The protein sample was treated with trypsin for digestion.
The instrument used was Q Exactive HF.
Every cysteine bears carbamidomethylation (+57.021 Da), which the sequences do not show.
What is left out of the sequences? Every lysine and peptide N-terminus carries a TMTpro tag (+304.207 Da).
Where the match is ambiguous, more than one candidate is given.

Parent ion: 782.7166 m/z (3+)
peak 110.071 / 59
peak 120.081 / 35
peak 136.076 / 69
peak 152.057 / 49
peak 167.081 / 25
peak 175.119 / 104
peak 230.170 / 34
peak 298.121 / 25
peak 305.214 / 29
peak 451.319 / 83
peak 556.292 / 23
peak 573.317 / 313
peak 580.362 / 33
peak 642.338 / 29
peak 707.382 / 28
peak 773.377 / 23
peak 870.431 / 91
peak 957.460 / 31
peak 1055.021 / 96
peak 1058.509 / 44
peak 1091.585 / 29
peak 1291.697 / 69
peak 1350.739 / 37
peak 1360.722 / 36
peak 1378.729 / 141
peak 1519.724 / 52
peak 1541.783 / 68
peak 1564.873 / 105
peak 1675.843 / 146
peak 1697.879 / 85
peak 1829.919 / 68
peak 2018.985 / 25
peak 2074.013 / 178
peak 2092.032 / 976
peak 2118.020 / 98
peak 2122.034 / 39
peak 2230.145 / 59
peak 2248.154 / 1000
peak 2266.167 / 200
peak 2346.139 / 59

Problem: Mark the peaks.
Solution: {"175.119": "y1 +R", "573.317": "y5", "707.382": "b3 +MDR", "1091.585": "b7", "1291.697": "b9 +VT", "1378.729": "b10 +S", "556.292": "y5-NH3", "642.338": "y6-H3PO4", "773.377": "y7-H3PO4", "870.431": "y8-H3PO4", "957.460": "y9-H3PO4", "1058.509": "y10-H3PO4", "1541.783": "y15-H3PO4", "1697.879": "y16-H3PO4", "1360.722": "b10-H2O", "1675.843": "b13-H3PO4", "1829.919": "b15-H3PO4", "1350.739": "a10", "2346.139": "p", "305.214": "cleaved tag"}

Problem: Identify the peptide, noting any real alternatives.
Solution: MDRPSISVTSPMS[+79.9663]PGMLR
Estimated confidence: 0.99

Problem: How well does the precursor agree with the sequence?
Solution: Calculation gives m/z 782.7162, hence an error of +0.5 ppm.

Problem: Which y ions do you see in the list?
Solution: y1 and y5.

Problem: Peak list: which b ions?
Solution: b3, b7, b9 and b10.

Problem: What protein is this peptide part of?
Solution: Regulating synaptic membrane exocytosis protein 2 (Rims2, Q9JIS1), residues 704 to 721.